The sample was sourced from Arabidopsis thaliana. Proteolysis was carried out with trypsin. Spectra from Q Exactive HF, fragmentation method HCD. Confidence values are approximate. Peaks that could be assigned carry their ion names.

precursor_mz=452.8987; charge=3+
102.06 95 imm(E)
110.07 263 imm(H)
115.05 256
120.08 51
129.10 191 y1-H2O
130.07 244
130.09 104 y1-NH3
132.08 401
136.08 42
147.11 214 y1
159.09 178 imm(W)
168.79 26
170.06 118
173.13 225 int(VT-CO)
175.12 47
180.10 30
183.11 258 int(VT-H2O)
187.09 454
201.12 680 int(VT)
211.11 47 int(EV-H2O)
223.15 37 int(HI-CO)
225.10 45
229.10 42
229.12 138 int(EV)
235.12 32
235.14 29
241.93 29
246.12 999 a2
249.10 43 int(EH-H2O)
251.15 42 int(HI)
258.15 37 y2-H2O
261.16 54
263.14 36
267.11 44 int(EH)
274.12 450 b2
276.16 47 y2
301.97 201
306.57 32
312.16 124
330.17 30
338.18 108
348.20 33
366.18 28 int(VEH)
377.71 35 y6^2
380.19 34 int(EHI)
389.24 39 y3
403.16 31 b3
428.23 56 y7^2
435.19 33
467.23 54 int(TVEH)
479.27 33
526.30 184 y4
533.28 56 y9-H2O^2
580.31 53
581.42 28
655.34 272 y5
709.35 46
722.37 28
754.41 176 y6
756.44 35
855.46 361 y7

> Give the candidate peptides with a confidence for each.
SWEVTVEHIEK - confident, 99%

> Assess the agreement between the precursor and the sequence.
The theoretical value, m/z 452.8980, yields a relative error of +1.6 ppm.

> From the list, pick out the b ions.
b2 and b3.

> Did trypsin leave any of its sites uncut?
There are none.

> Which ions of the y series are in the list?
y1, y2, y3, y4, y5, y6 and y7.